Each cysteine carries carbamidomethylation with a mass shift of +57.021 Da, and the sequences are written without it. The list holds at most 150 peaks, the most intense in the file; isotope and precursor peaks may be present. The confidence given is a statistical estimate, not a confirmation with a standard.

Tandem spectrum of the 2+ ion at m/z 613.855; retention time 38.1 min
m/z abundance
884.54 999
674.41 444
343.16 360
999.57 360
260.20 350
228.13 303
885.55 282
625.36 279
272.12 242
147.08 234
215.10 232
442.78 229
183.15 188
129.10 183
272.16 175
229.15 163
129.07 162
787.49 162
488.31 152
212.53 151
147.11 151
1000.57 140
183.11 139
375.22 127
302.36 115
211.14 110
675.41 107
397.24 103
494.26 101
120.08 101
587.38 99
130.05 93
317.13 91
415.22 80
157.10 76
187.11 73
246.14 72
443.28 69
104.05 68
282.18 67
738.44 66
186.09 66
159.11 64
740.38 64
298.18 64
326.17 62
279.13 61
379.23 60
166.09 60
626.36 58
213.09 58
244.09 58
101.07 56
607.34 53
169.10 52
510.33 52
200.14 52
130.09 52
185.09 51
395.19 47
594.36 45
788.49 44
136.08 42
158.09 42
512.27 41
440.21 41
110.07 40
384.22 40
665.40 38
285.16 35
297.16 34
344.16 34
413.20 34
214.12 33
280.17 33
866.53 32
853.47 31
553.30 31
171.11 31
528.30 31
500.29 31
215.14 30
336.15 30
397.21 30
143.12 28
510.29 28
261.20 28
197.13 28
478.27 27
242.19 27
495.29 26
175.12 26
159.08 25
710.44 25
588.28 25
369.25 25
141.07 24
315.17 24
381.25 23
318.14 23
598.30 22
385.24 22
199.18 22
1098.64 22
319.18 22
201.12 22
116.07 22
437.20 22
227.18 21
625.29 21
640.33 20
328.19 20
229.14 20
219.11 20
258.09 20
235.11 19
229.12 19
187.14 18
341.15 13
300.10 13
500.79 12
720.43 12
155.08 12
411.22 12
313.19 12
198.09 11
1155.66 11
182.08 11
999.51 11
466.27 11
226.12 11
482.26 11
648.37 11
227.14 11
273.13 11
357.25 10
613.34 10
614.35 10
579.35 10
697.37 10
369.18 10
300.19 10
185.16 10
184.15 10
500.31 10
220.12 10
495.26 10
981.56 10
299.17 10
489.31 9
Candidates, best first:
1. AGVDPISVIDIK 99%
Calculated mass: 1225.6918 Da | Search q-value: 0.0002 | Measured neutral mass: 1225.695 Da | Specificity: one end was not made by the enzyme
Peak annotations: 101.07 (a2+), 129.07 (b2+), 129.10 (y1-H2O+), 130.09 (y1-NH3+), 147.11 (y1+), 157.10 (internal-GV), 159.11 (internal-SV-CO), 169.10 (internal-SV-H2O), 183.11 (internal-IS-H2O), 183.15 (internal-PI-CO), 184.15 (internal-PI-CO isotope), 185.09 (internal-DP-CO), 187.11 (internal-SV), 200.14 (a3+), 201.12 (internal-IS), 211.14 (internal-PI), 213.09 (internal-DP), 215.10 (internal-VD), 228.13 (b3+), 229.12 (internal-ID), 229.14 (b3+ isotope), 242.19 (y2-H2O+), 260.20 (y2+), 261.20 (y2+ isotope), 272.12 (internal-GVD), 273.13 (internal-GVD isotope), 280.17 (internal-PIS-H2O), 282.18 (internal-ISV-H2O), 298.18 (internal-PIS), 300.19 (internal-ISV), 315.17 (a4+), 326.17 (internal-DPI), 328.19 (internal-VID), 343.16 (b4+), 344.16 (b4+ isotope), 369.18 (internal-GVDP), 375.22 (y3+), 385.24 (y7-H2O++), 397.24 (internal-PISV), 413.20 (internal-DPIS), 415.22 (internal-SVID), 440.21 (b5+), 442.78 (y8++), 443.28 (y8++ isotope), 488.31 (y4+), 489.31 (y4+ isotope), 500.29 (y9++), 500.79 (y9++ isotope), 510.33 (internal-PISVI), 553.30 (b6+), 587.38 (y5+), 625.36 (internal-PISVID), 626.36 (internal-PISVID isotope), 640.33 (b7+), 674.41 (y6+), 675.41 (y6+ isotope), 787.49 (y7+), 788.49 (y7+ isotope), 866.53 (y8-H2O+), 884.54 (y8+), 885.55 (y8+ isotope), 981.56 (y9-H2O+), 999.57 (y9+), 1000.57 (y9+ isotope), 1098.64 (y10+), 1155.66 (y11+)

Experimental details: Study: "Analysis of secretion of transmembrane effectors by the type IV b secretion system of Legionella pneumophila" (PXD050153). The specimen is from Legionella pneumophila. Cleaved with trypsin. Which instrument and fragmentation? Q Exactive and HCD.